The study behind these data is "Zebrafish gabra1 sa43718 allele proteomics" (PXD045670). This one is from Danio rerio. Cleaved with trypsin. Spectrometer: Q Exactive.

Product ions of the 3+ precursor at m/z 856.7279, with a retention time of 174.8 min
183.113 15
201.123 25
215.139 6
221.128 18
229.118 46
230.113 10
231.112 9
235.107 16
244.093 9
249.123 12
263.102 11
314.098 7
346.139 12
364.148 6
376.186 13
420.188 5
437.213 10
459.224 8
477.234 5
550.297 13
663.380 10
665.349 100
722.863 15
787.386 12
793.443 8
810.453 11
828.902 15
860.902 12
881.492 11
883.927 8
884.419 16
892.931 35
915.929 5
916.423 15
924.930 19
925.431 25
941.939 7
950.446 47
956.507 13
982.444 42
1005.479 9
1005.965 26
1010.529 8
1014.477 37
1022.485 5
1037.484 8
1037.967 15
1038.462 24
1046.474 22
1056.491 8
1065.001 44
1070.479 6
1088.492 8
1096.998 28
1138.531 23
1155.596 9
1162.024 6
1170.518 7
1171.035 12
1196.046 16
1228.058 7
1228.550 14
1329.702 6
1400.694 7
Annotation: 437.213: y3, 550.297: y4, 663.380: y5, 810.453: y6, 881.492: y7, 1010.529: y8, 1329.702: y10, 665.349: y10++, 722.863: y11++, 787.386: y12++, 860.902: y13++, 924.930: y14++, 982.444: y15++, 1046.474: y16++, 1096.998: y17++, 229.118: b2, 376.186: b3, 477.234: b4, 420.188: y3-NH3, 828.902: y13-CH4SO++, 892.931: y14-CH4SO++, 915.929: y14-H2O++, 916.423: y14-NH3++, 950.446: y15-CH4SO++, 1014.477: y16-CH4SO++, 1037.967: y16-NH3++, 1065.001: y17-CH4SO++, 1088.492: y17-NH3++, 1162.024: y18-NH3++, 459.224: b4-H2O, 201.123: a2, 221.128: int(FT-CO), 230.113: int(TQ), 231.112: int(FT-H2O), 235.107: int(DF-CO), 244.093: int(QD), 249.123: int(FT), 263.102: int(DF), 346.139: int(DFT-H2O), 364.148: int(DFT), 925.431: y14++ M+1, 1038.462: y16-NH3++ M+1
Possible peptides: {"LDFTQDQM(ox)EDYREAFLLFDR": "99%"}
PTMs: oxidation on M8
Molecular formula: C114H166N28O38S
Intensity explained: 77%
Bond coverage: 15 of 19
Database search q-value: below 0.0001
From protein: Myosin, light chain 1, alkali; skeletal, fast (myl1, Q6P0G6)
Protein's organism: Danio rerio
Order taken from the database: L1-D2, Y11-R12, F18-R20